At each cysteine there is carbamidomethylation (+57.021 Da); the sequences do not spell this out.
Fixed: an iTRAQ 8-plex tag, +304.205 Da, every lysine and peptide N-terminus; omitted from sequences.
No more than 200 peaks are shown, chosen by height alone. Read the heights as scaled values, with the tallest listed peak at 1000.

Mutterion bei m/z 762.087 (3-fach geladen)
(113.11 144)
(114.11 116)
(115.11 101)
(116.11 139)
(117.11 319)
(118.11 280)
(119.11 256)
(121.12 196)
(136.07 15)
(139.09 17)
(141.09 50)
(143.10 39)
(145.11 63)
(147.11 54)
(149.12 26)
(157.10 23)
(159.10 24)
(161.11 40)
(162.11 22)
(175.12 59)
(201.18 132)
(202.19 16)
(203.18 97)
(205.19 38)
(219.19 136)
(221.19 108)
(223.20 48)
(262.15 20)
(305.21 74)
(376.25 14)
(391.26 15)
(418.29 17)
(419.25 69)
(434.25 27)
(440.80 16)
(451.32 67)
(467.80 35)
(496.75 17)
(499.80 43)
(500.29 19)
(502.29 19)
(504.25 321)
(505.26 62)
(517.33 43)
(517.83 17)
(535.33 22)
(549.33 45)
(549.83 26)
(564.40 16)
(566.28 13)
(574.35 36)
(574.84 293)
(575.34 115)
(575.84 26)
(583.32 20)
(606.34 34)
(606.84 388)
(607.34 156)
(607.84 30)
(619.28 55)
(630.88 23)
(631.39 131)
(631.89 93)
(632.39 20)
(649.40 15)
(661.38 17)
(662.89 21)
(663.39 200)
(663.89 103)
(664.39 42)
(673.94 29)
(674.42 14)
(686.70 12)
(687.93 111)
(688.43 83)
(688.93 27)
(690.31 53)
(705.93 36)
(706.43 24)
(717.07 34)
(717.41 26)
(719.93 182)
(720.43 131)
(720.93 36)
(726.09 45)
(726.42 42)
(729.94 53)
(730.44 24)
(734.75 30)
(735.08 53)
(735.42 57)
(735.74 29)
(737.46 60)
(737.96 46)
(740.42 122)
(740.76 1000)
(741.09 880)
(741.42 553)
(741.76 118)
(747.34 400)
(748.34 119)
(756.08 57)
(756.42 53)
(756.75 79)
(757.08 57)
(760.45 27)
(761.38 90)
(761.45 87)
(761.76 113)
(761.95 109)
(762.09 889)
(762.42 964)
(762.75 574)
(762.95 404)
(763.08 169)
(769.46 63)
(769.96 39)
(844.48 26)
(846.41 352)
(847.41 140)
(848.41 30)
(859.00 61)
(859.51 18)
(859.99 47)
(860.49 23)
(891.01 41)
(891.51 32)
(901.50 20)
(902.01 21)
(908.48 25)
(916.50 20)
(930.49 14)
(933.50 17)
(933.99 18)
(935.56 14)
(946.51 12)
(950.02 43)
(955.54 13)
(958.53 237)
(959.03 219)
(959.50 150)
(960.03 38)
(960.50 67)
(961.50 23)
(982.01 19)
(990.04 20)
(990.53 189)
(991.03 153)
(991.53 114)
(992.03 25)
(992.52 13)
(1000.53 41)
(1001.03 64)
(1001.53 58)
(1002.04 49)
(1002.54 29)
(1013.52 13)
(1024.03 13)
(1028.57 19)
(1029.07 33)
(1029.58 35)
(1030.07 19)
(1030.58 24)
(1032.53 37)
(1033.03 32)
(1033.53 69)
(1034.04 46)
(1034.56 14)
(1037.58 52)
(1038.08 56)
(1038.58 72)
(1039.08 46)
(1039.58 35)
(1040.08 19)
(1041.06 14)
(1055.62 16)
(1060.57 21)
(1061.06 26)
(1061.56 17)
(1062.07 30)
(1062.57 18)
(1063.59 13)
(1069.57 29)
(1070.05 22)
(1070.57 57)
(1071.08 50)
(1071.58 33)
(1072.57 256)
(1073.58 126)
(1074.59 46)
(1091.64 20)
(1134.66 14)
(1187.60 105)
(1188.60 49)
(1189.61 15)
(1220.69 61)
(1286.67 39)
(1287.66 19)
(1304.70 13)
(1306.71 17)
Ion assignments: 740.76 parent-CH4SO 3+ | 762.42 parent 3+ M+1 | 762.09 parent 3+ | 741.09 parent-CH4SO 3+ M+1 | 762.75 parent 3+ M+2 | 741.42 parent-CH4SO 3+ M+2 | 747.34 y8 | 606.84 b5 2+ | 846.41 y9 | 504.25 y5 | 117.11 reporter | 118.11 reporter | 119.11 reporter | 1072.57 y11 | 663.39 b6 2+ | 121.12 reporter | 719.93 b7 2+ | 607.34 b5 2+ M+1 | 959.50 y10 | 113.11 reporter | 847.41 y9 M+1 | 116.11 reporter | 720.43 b7 2+ M+1 | 1073.58 y11 M+1 | 748.34 y8 M+1 | 741.76 parent-CH4SO 3+ M+3 | 114.11 reporter | 1187.60 y12 | 663.89 b6 2+ M+1 | 115.11 reporter | 756.75 parent-H2O 3+ M+2 | 305.21 cleaved tag | 419.25 b1 | 769.46 b8 2+ | 505.26 y5 M+1 | 175.12 y1 | 756.08 parent-H2O 3+ | 757.08 parent-H2O 3+ M+3 | 619.28 y6 | 690.31 y7 | 756.42 parent-H2O 3+ M+1 | 1188.60 y12 M+1 | 859.99 y14 2+ | 549.33 b4 2+ | 499.80 b3 2+ | 664.39 b6 2+ M+2 | 891.01 b11 2+ | 769.96 b8 2+ M+1 | 1286.67 y13 | 720.93 b7 2+ M+2 | 891.51 b11 2+ M+1 | 848.41 y9 M+2 | 607.84 b5 2+ M+2 | 760.45 b8-H2O 2+ | 549.83 b4 2+ M+1 | 860.49 y14 2+ M+1 | 902.01 y15-CH4SO 2+ M+1 | 262.15 y2 | 901.50 y15-CH4SO 2+ | 502.29 b2-CH4SO | 933.50 y15 2+ | 391.26 a1 | 1189.61 y12 M+2 | 946.51 b13-NH3 2+
Putative IDs:
1. NM(ox)KVDLIVGADGANSR [0.99]
Modifications: oxidation on M2
Formula: C82[13C]14H166N28[15N]2O31S
Monoisotopic mass: 2283.2466 Da
Explained intensity: 62%
Bonds covered: 13 of 15
Protein's organism: Phaeodactylum tricornutum
Precursor neutral mass: 2283.239 Da
Order taken from the database: G12-N14

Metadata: Species: Phaeodactylum tricornutum. Sample details: material: cells. The peptides come from proteins digested with trypsin. Instrument: LTQ Orbitrap Velos.